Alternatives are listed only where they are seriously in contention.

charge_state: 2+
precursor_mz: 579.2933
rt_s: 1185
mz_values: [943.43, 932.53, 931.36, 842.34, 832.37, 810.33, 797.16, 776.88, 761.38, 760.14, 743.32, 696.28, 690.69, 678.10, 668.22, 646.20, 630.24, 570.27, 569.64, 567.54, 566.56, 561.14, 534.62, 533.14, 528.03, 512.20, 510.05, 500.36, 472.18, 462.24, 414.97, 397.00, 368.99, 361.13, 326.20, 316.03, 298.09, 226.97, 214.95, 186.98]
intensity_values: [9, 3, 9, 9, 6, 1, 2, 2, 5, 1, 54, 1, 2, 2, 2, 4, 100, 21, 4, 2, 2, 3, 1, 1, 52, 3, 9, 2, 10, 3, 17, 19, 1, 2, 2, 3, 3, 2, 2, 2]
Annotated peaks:
  361.13 y3
  630.24 y6
  743.32 y7
  842.34 y8
  943.43 y9
  472.18 y9++
  316.03 b3
  414.97 b4
  298.09 b3-H2O
  397.00 b4-H2O
  570.27 p-H2O++
Proposed peptide: DVTVIPDGEGR
Posterior probability: 99%
Next best: nothing close
Chemical formula: C48H80N14O19
Calculated monoisotopic mass: 1156.5724 Da
Mass error: -0.3 ppm
Backbone bonds with an ion: 5 of 10
Species: Halobacterium salinarum
Measured neutral mass: 1156.572 Da
Order taken from the database: D1-V2, P6-G8, E9-R11

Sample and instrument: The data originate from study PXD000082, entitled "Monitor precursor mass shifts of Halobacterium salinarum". The study covers Halobacterium salinarum and Homo sapiens. Recorded for this sample: strain: NRC-1; material: gas vesicle-depleted cell lysate; medium: complex Halobacterium medium with trace metals (CM+). Peptides were generated by digestion with trypsin. Spectra from LTQ Orbitrap, fragmentation method CID. The fragment scans are low resolution (about ±0.5 m/z).